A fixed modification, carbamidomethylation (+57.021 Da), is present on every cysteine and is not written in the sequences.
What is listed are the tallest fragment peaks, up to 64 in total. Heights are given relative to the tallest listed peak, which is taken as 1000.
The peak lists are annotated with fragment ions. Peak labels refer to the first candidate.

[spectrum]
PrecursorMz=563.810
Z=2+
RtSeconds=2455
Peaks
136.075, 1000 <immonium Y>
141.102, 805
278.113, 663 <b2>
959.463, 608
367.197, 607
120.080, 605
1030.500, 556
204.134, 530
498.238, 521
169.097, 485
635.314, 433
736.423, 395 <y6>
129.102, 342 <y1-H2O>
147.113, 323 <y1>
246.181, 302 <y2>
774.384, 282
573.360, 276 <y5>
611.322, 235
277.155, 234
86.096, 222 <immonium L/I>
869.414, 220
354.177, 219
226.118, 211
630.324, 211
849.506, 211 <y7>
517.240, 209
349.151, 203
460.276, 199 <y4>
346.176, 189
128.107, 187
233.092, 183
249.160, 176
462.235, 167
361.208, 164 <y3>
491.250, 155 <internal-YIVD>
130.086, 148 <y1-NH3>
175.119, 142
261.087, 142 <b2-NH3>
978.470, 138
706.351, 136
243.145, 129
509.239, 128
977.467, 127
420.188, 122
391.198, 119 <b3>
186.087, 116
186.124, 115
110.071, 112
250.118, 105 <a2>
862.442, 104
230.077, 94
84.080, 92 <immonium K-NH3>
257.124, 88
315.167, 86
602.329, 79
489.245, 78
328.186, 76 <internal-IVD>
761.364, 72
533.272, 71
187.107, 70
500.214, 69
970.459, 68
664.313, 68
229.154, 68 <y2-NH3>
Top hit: YNIYIVDVK
Certainty: 0.99
Chemical formula: C54H83N11O15 | Share of listed intensity explained: 33% | Cleavages seen: 7 of 8 | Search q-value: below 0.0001 | Source protein: D-alanine--D-alanine ligase (ddl, A0A2M8TVZ4) | Position in protein: 38-46 | Protein's organism: Prevotella intermedia | Measured neutral mass: 1125.605 Da | Stretches of unproven order: Y1-N2

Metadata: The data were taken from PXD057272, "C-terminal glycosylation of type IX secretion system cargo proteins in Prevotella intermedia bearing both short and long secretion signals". Species: Prevotella intermedia ATCC 25611 = DSM 20706. Sample conditions: strain: ATCC 25611; medium: brain-heart infusion and tryptic soy broth with hemin, vitamin K and cysteine; time: 24 h growth. Digested with trypsin. Note that the instrument was Orbitrap Fusion Lumos.